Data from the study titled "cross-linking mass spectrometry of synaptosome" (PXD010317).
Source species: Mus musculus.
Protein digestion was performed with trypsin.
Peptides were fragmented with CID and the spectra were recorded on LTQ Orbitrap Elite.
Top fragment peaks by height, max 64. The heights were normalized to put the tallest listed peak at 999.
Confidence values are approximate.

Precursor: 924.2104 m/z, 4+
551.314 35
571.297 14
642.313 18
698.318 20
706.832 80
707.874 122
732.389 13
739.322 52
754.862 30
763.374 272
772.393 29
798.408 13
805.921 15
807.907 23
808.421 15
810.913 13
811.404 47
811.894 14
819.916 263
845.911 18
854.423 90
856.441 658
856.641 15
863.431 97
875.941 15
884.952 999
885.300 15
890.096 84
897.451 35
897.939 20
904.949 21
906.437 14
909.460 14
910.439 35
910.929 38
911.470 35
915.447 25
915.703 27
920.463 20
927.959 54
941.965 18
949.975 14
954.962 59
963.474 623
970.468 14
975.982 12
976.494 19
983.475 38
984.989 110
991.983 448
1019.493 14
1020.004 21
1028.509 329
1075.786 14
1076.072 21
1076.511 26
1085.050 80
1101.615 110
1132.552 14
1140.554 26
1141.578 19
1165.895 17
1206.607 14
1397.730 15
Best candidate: no reliable match